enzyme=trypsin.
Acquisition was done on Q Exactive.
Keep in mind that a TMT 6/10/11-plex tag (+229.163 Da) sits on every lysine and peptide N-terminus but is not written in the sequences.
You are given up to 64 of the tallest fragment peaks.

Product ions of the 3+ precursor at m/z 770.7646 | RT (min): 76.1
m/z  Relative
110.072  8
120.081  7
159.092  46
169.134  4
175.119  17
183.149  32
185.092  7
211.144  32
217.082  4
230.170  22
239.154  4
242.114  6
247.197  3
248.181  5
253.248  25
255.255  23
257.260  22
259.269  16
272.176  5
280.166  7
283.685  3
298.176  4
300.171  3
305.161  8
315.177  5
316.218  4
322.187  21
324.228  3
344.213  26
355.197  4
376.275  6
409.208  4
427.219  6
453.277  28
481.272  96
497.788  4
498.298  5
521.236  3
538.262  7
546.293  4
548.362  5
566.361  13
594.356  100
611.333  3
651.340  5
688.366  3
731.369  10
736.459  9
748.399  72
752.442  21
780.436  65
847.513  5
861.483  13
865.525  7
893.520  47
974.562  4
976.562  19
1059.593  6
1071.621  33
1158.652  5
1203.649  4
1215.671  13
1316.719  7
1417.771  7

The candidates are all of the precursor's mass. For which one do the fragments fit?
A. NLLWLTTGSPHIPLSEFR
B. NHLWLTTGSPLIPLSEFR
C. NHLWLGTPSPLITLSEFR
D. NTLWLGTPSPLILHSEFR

Selected: B, NHLWLTTGSPLIPLSEFR.

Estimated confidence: confident
Labelled peaks: 175.119 y1, 322.187 y2, 538.262 y4, 651.340 y5, 748.399 y6, 861.483 y7, 974.562 y8, 1071.621 y9, 1158.652 y10, 1215.671 y11, 1316.719 y12, 1417.771 y13, 344.213 b1, 481.272 b2, 594.356 b3, 780.436 b4, 893.520 b5, 497.788 b6++, 305.161 y2-NH3, 521.236 y4-NH3, 731.369 y6-NH3, 976.562 b6-H2O, 611.333 b9-H2O++, 1059.593 b17-H2O++, 316.218 a1, 453.277 a2, 566.361 a3, 752.442 a4, 865.525 a5, 183.149 int(PL-CO), 185.092 int(SP), 211.144 int(PL), 217.082 int(SE), 242.114 int(GSP), 272.176 int(LW-CO), 280.166 int(SPL-H2O), 298.176 int(SPL), 300.171 int(LW), 324.228 int(PLI), 355.197 int(GSPL), 427.219 int(PLSE), 110.072 H immonium, 120.081 F immonium, 159.092 W immonium, 230.170 cleaved tag